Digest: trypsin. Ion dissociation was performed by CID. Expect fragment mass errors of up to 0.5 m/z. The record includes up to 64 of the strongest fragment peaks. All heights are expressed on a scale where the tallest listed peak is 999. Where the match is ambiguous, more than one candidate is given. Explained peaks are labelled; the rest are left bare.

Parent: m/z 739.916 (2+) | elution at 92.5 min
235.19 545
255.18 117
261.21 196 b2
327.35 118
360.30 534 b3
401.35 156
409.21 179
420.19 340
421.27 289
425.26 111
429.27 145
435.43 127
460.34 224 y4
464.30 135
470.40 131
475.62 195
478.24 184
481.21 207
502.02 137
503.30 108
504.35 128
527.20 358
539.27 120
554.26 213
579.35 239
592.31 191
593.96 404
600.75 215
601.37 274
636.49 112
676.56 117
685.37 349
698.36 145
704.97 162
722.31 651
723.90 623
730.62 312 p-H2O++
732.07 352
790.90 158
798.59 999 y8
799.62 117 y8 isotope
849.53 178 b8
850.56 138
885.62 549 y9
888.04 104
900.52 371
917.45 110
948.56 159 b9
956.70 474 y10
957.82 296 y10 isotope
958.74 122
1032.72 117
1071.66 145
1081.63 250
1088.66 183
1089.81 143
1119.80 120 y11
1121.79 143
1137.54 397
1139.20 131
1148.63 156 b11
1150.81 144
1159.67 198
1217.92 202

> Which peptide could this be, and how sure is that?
{"FLVYASPAVAEALK": "secure, 99%"}

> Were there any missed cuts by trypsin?
Zero.

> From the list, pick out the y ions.
y4, y8, y9, y10 and y11.

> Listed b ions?
b2, b3, b8, b9 and b11.

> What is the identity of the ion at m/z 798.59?
m/z 798.59 is identified as y8, representing the last 8 residues (PAVAEALK), charge 1+.